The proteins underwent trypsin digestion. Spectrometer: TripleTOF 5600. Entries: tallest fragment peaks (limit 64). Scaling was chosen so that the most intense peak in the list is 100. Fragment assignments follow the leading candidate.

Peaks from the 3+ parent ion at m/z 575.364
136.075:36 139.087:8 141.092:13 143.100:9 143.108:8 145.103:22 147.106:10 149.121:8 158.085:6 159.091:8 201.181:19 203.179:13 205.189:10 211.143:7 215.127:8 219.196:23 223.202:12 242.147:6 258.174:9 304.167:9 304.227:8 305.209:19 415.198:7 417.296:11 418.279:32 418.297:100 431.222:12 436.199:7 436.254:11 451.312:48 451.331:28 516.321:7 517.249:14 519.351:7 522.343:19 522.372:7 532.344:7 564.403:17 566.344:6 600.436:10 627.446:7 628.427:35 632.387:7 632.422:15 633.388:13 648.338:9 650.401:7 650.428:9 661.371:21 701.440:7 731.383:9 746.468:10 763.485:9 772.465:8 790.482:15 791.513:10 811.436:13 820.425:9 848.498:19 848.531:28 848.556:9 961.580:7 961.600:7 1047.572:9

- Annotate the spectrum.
  y1+ +K(+304.21): 451.312
y2+ +A: 522.343
y3+ +Q: 650.401
y4+ +L: 763.485
b1+ +(+304.21)-L: 418.297
b3+ +PL: 628.427
b5+ +YG: 848.531
b6+ +L: 961.600
y3-NH3+: 633.388
y4-NH3+: 746.468
a3+: 600.436
int PLYG: 431.222
imm Y: 136.075
tag ion: 305.209

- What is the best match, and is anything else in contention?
  (+304.21)-LPLYGLLQAK(+304.21) (0.99)

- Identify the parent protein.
  UDENN domain-containing protein (AVL9, A0ABI7WDZ4), residues 124 to 133.

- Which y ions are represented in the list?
  y1, y2, y3 and y4.

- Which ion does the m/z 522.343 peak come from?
  m/z: 522.343 | Ion: y2+ | Description: the last 2 residues (AK), charge 1+